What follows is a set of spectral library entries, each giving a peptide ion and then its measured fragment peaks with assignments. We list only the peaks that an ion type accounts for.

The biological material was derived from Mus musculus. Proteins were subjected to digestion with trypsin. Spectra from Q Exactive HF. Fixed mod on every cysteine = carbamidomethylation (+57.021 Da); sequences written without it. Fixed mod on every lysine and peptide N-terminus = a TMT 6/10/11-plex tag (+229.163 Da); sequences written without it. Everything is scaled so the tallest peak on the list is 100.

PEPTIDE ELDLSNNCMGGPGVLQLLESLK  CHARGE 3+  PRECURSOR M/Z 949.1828
1. m/z 1420.638, intensità 13 (b11+)
2. m/z 1363.622, intensità 6 (b10+)
3. m/z 1175.557, intensità 13 (b8+)
4. m/z 1172.746, intensità 10 (y8+)
5. m/z 1147.566, intensità 10 (a8+)
6. m/z 1059.663, intensità 12 (y7+)
7. m/z 1015.526, intensità 21 (b7+)
8. m/z 931.612, intensità 17 (y6+)
9. m/z 901.482, intensità 16 (b6+)
10. m/z 818.522, intensità 33 (y5+)
11. m/z 787.441, intensità 10 (b5+)
12. m/z 705.438, intensità 35 (y4+)
13. m/z 700.406, intensità 21 (b4+)
14. m/z 608.379, intensità 17 (PGVLQL internal)
15. m/z 587.324, intensità 51 (b3+)
16. m/z 576.394, intensità 41 (y3+)
17. m/z 489.361, intensità 32 (y2+)
18. m/z 472.298, intensità 18 (b2+)
19. m/z 376.276, intensità 100 (y1+)
20. m/z 359.213, intensità 12 (b1+)
21. m/z 344.213, intensità 13 (y4-H2O++)
22. m/z 254.151, intensità 18 (PGV internal)
23. m/z 230.171, intensità 98 (tag ion)
24. m/z 212.103, intensità 9 (GGP internal)
Chance of being right: 99%

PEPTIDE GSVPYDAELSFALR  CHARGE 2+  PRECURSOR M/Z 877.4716
1. m/z 1467.752, intensità 5 (y13+)
2. m/z 1380.718, intensità 4 (y12+)
3. m/z 1281.650, intensità 46 (y11+)
4. m/z 1264.634, intensità 4 (y11-NH3+)
5. m/z 1248.635, intensità 4 (b10+)
6. m/z 1230.622, intensità 5 (b10-H2O+)
7. m/z 1184.600, intensità 7 (y10+)
8. m/z 1161.601, intensità 4 (b9+)
9. m/z 1048.516, intensità 22 (b8+)
10. m/z 1021.534, intensità 10 (y9+)
11. m/z 1020.526, intensità 5 (a8+)
12. m/z 919.475, intensità 15 (b7+)
13. m/z 906.506, intensità 74 (y8+)
14. m/z 888.497, intensità 4 (y8-H2O+)
15. m/z 868.467, intensità 4 (precursor-H2O++)
16. m/z 848.436, intensità 37 (b6+)
17. m/z 835.467, intensità 5 (y7+)
18. m/z 733.409, intensità 8 (b5+)
19. m/z 706.426, intensità 24 (y6+)
20. m/z 705.417, intensità 4 (a5+)
21. m/z 689.315, intensità 8 (PYDAEL internal)
22. m/z 688.418, intensità 2 (y6-H2O+)
23. m/z 593.343, intensità 7 (y5+)
24. m/z 576.232, intensità 18 (PYDAE internal)
25. m/z 506.313, intensità 6 (y4+)
26. m/z 489.285, intensità 4 (y4-NH3+)
27. m/z 473.293, intensità 70 (b3+)
28. m/z 455.283, intensità 5 (b3-H2O+)
29. m/z 447.188, intensità 11 (PYDA internal)
30. m/z 445.298, intensità 64 (a3+)
31. m/z 419.230, intensità 2 (LSFA internal)
32. m/z 376.151, intensità 36 (PYD internal)
33. m/z 374.224, intensità 100 (b2+)
34. m/z 359.241, intensità 5 (y3+)
35. m/z 356.215, intensità 6 (b2-H2O+)
36. m/z 346.229, intensità 39 (a2+)
37. m/z 342.213, intensità 6 (y3-NH3+)
38. m/z 316.115, intensità 5 (DAE internal)
39. m/z 314.172, intensità 4 (AEL internal)
40. m/z 306.145, intensità 7 (SFA internal)
41. m/z 288.202, intensità 5 (y2+)
42. m/z 287.192, intensità 21 (b1+)
43. m/z 271.177, intensità 9 (y2-NH3+)
44. m/z 261.124, intensità 7 (PY internal)
45. m/z 259.198, intensità 6 (a1+)
46. m/z 235.108, intensità 2 (SF internal)
47. m/z 233.129, intensità 9 (PY-CO internal)
48. m/z 230.171, intensità 57 (tag ion)
49. m/z 219.114, intensità 2 (FA internal)
50. m/z 201.088, intensità 5 (AE internal)
51. m/z 187.071, intensità 2 (DA internal)
52. m/z 185.129, intensità 3 (AL internal)
53. m/z 175.119, intensità 45 (y1+)
54. m/z 158.093, intensità 10 (y1-NH3+)
55. m/z 157.134, intensità 4 (AL-CO internal)
56. m/z 157.109, intensità 2 (y1-H2O+)
57. m/z 136.076, intensità 5 (imm(Y))
58. m/z 120.081, intensità 18 (imm(F))
59. m/z 112.087, intensità 5 (imm(R-NH3))
60. m/z 102.056, intensità 4 (imm(E))
Chance of being right: 99%

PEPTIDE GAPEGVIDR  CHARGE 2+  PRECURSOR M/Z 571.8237
1. m/z 856.449, intensità 2 (y8+)
2. m/z 853.499, intensità 2 (b7+)
3. m/z 825.500, intensità 1 (a7+)
4. m/z 785.415, intensità 16 (y7+)
5. m/z 768.393, intensità 5 (y7-NH3+)
6. m/z 740.416, intensità 24 (b6+)
7. m/z 712.421, intensità 27 (a6+)
8. m/z 641.346, intensità 53 (b5+)
9. m/z 613.351, intensità 4 (a5+)
10. m/z 611.303, intensità 4 (PEGVID internal)
11. m/z 584.325, intensità 15 (b4+)
12. m/z 559.321, intensità 28 (y5+)
13. m/z 556.329, intensità 5 (a4+)
14. m/z 496.276, intensità 4 (PEGVI internal)
15. m/z 403.230, intensità 2 (y3+)
16. m/z 393.211, intensità 1 (y7++)
17. m/z 386.203, intensità 7 (y3-NH3+)
18. m/z 383.193, intensità 14 (PEGV internal)
19. m/z 358.229, intensità 42 (b2+)
20. m/z 330.234, intensità 30 (a2+)
21. m/z 298.140, intensità 1 (APE internal)
22. m/z 290.146, intensità 6 (y2+)
23. m/z 287.192, intensità 29 (b1+)
24. m/z 284.124, intensità 14 (PEG internal)
25. m/z 273.120, intensità 13 (y2-NH3+)
26. m/z 259.196, intensità 8 (a1+)
27. m/z 230.171, intensità 46 (tag ion)
28. m/z 229.118, intensità 4 (ID internal)
29. m/z 227.103, intensità 12 (PE internal)
30. m/z 201.123, intensità 1 (ID-CO internal)
31. m/z 199.108, intensità 5 (PE-CO internal)
32. m/z 175.119, intensità 100 (y1+)
33. m/z 158.093, intensità 15 (y1-NH3+)
34. m/z 157.108, intensità 1 (y1-H2O+)
35. m/z 157.097, intensità 2 (GV internal)
36. m/z 112.087, intensità 9 (imm(R-NH3))
37. m/z 102.056, intensità 1 (imm(E))
Chance of being right: 99%

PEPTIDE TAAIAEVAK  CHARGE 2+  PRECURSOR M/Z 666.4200
1. m/z 1001.622, intensità 4 (y8+)
2. m/z 956.565, intensità 3 (b8+)
3. m/z 930.588, intensità 4 (y7+)
4. m/z 885.528, intensità 8 (b7+)
5. m/z 859.547, intensità 5 (y6+)
6. m/z 786.458, intensità 22 (b6+)
7. m/z 758.466, intensità 3 (a6+)
8. m/z 746.463, intensità 15 (y5+)
9. m/z 675.429, intensità 6 (y4+)
10. m/z 657.416, intensità 15 (b5+)
11. m/z 586.378, intensità 17 (b4+)
12. m/z 546.383, intensità 11 (y3+)
13. m/z 473.293, intensità 34 (b3+)
14. m/z 447.314, intensità 16 (y2+)
15. m/z 445.298, intensità 7 (a3+)
16. m/z 402.256, intensità 21 (b2+)
17. m/z 384.246, intensità 2 (b2-H2O+)
18. m/z 376.276, intensità 26 (y1+)
19. m/z 374.261, intensità 5 (a2+)
20. m/z 331.218, intensità 23 (b1+)
21. m/z 303.223, intensità 7 (a1+)
22. m/z 256.166, intensità 2 (AAI internal)
23. m/z 230.171, intensità 100 (tag ion)
24. m/z 102.056, intensità 4 (imm(E))
Chance of being right: 99%

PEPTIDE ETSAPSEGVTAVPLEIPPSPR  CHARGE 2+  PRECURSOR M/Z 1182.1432
1. m/z 1746.950, intensità 28 (y17+ iso1)
2. m/z 1745.949, intensità 20 (y17+)
3. m/z 1561.867, intensità 4 (y15+)
4. m/z 1432.821, intensità 13 (y14+)
5. m/z 1375.798, intensità 3 (y13+)
6. m/z 1358.701, intensità 11 (b12+)
7. m/z 1276.728, intensità 11 (y12+)
8. m/z 1259.634, intensità 15 (b11+)
9. m/z 1242.625, intensità 5 (b11-H2O+ iso1)
10. m/z 1241.626, intensità 5 (b11-H2O+)
11. m/z 1188.597, intensità 10 (b10+)
12. m/z 1175.681, intensità 8 (y11+)
13. m/z 1170.591, intensità 3 (b10-H2O+)
14. m/z 1104.644, intensità 9 (y10+)
15. m/z 1087.548, intensità 11 (b9+)
16. m/z 1059.551, intensità 6 (a9+)
17. m/z 1005.576, intensità 43 (y9+)
18. m/z 988.476, intensità 14 (b8+)
19. m/z 931.457, intensità 14 (b7+)
20. m/z 903.463, intensità 6 (a7+)
21. m/z 802.417, intensità 10 (b6+)
22. m/z 795.437, intensità 4 (y7+)
23. m/z 774.424, intensità 5 (a6+)
24. m/z 715.380, intensità 4 (b5+)
25. m/z 666.395, intensità 37 (y6+)
26. m/z 618.331, intensità 73 (b4+)
27. m/z 600.320, intensità 18 (b4-H2O+)
28. m/z 590.336, intensità 45 (a4+)
29. m/z 553.310, intensità 86 (y5+)
30. m/z 547.294, intensità 97 (b3+)
31. m/z 536.284, intensità 46 (y5-NH3+)
32. m/z 529.283, intensità 22 (b3-H2O+)
33. m/z 519.299, intensità 30 (a3+)
34. m/z 470.226, intensità 7 (PSEGV internal)
35. m/z 460.261, intensità 42 (b2+)
36. m/z 456.257, intensità 10 (y4+)
37. m/z 453.273, intensità 4 (PLEI internal)
38. m/z 439.228, intensità 4 (y4-NH3+)
39. m/z 432.266, intensità 16 (a2+)
40. m/z 371.157, intensità 9 (PSEG internal)
41. m/z 359.213, intensità 58 (b1+)
42. m/z 340.187, intensità 18 (PLE internal)
43. m/z 331.218, intensità 35 (a1+)
44. m/z 314.135, intensità 4 (PSE internal)
45. m/z 296.125, intensità 5 (PSE-H2O internal)
46. m/z 282.145, intensità 15 (PPS internal)
47. m/z 272.173, intensità 16 (y2+)
48. m/z 255.145, intensità 17 (y2-NH3+)
49. m/z 230.171, intensità 100 (tag ion)
50. m/z 211.145, intensità 9 (PL internal)
51. m/z 195.113, intensità 5 (PP internal)
52. m/z 185.093, intensità 7 (PS internal)
53. m/z 183.149, intensità 8 (PL-CO internal)
54. m/z 175.119, intensità 16 (y1+)
55. m/z 158.093, intensità 4 (y1-NH3+)
56. m/z 157.097, intensità 4 (GV internal)
57. m/z 112.088, intensità 5 (imm(R-NH3))
Chance of being right: 99%

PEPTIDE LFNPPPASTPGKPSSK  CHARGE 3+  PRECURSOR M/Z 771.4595
1. m/z 1611.944, intensità 3 (y12+)
2. m/z 1514.895, intensità 5 (y11+)
3. m/z 1346.806, intensità 2 (y9+)
4. m/z 1259.771, intensità 2 (y8+)
5. m/z 1158.728, intensità 19 (y7+)
6. m/z 1061.678, intensità 3 (y6+)
7. m/z 1053.600, intensità 2 (b8+)
8. m/z 855.004, intensità 7 (y13++)
9. m/z 833.493, intensità 2 (b12++)
10. m/z 806.479, intensità 17 (y12++)
11. m/z 797.476, intensità 2 (y12-H2O++)
12. m/z 757.952, intensità 12 (y11++)
13. m/z 709.426, intensità 2 (y10++)
14. m/z 701.420, intensità 8 (b4+)
15. m/z 700.424, intensità 1 (y10-H2O++)
16. m/z 673.907, intensità 3 (y9++)
17. m/z 647.394, intensità 40 (y4+)
18. m/z 630.387, intensità 3 (y8++)
19. m/z 629.385, intensità 1 (y4-H2O+)
20. m/z 604.367, intensità 58 (b3+)
21. m/z 579.867, intensità 17 (y7++)
22. m/z 576.372, intensità 14 (a3+)
23. m/z 550.341, intensità 3 (y3+)
24. m/z 512.341, intensità 7 (PGK internal)
25. m/z 502.830, intensità 2 (y5++)
26. m/z 490.324, intensità 28 (b2+)
27. m/z 463.307, intensità 5 (y2+)
28. m/z 462.328, intensità 6 (a2+)
29. m/z 454.231, intensità 3 (PPAST internal)
30. m/z 450.236, intensità 1 (PPPAS internal)
31. m/z 376.276, intensità 11 (y1+)
32. m/z 363.204, intensità 4 (PPPA internal)
33. m/z 353.182, intensità 2 (PPAS internal)
34. m/z 343.255, intensità 39 (b1+)
35. m/z 315.260, intensità 22 (a1+)
36. m/z 266.151, intensità 3 (PPA internal)
37. m/z 262.119, intensità 5 (FN internal)
38. m/z 256.130, intensità 2 (PAS internal)
39. m/z 230.171, intensità 100 (tag ion)
40. m/z 195.113, intensità 4 (PP internal)
41. m/z 169.098, intensità 2 (PA internal)
42. m/z 167.118, intensità 4 (PP-CO internal)
43. m/z 120.081, intensità 5 (imm(F))
Chance of being right: 99%